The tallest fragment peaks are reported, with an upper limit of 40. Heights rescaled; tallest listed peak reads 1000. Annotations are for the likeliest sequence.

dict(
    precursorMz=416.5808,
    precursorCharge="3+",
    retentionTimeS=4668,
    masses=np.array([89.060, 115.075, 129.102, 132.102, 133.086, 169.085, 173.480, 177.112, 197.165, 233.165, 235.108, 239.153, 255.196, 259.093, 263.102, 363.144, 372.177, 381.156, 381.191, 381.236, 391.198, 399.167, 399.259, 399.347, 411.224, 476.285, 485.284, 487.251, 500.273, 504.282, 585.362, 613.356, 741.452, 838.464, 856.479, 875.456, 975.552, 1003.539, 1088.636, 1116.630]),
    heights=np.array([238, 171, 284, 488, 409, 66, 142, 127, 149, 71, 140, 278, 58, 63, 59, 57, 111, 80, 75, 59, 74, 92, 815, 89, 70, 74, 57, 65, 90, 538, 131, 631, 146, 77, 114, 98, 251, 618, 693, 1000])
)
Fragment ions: y1+ 132.10; b3-H2O++ 177.11; IEE internal 372.18; KDF internal 391.20; b4+ 500.27; IKDF internal 504.28; a5+ 585.36; b5+ 613.36; b6+ 741.45; b7-H2O+ 838.46; b7+ 856.48; a8+ 975.55; b8+ 1003.54; a9+ 1088.64; b9+ 1116.63
Leading candidate: KIEEIKDFLL
Conf.: firm
Calculated monoisotopic mass: 1246.7173 Da; Explained intensity: 58%; Bond coverage: 6 of 9; Source protein: Large ribosomal subunit protein eL38 (RPL38, P63173); Taxon: Homo sapiens; Measured neutral mass: 1246.721 Da; Stretches of unproven order: K1-E4

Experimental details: In terms of species, the sample is from Homo sapiens. The peptides were not produced by a protease digestion step. Instrument: Orbitrap Fusion.